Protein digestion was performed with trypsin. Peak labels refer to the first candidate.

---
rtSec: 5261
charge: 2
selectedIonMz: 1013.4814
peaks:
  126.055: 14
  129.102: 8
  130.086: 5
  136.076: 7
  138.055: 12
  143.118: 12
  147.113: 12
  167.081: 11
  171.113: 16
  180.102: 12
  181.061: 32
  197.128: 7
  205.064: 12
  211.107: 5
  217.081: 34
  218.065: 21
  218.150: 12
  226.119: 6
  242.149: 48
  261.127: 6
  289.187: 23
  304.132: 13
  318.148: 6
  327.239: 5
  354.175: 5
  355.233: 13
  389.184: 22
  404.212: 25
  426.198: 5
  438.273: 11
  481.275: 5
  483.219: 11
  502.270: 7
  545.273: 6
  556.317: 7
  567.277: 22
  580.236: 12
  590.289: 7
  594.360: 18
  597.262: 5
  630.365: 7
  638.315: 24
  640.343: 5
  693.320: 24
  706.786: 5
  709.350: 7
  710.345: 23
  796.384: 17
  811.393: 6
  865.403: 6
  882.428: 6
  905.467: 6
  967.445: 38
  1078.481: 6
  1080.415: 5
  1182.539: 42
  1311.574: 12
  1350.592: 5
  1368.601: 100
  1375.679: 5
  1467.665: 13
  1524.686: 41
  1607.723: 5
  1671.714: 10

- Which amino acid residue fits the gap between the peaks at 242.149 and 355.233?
  Difference 113.084, in line with leucine or isoleucine (L/I) (residue mass 113.084).

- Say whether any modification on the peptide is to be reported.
  Yes, modified as follows: oxidation on M5.

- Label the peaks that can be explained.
  147.113 [y1 +K] | 218.150 [y2 +A] | 289.187 [y3 +A] | 404.212 [y4 +D] | 567.277 [y5 +Y] | 638.315 [y6 +A] | 709.350 [y7 +A] | 796.384 [y8 +S] | 967.445 [y10 +GN] | 1182.539 [y12 +SQ] | 1311.574 [y13 +E] | 1368.601 [y14 +G] | 1467.665 [y15 +V] | 1524.686 [y16 +G] | 1671.714 [y17 +M[Oxidation]] | 171.113 [b2 +GL] | 242.149 [b3 +A] | 355.233 [b4 +L] | 502.270 [b5 +M[Oxidation]] | 129.102 [y1-H2O] | 130.086 [y1-NH3] | 1078.481 [y11-NH3] | 1350.592 [y14-H2O] | 1607.723 [y17-CH4SO] | 438.273 [b5-CH4SO] | 594.360 [b7-CH4SO] | 640.343 [b7-H2O] | 143.118 [a2] | 327.239 [a4] | 205.064 [int. M[Oxidation]G] | 217.081 [int. ES] | 261.127 [int. LM[Oxidation]] | 304.132 [int. M[Oxidation]GV] | 318.148 [int. LM[Oxidation]G] | 389.184 [int. ALM[Oxidation]G] | 136.076 [imm Y]

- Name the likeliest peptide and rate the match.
  1. GLALM[Oxidation]GVGESQGNSAAYDAAK (confidence 99%)

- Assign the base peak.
  The peak at m/z 1368.601 is the ion y14, which here means the last 14 residues (GESQGNSAAYDAAK), charge 1+.

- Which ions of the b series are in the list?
  b2, b3, b4 and b5.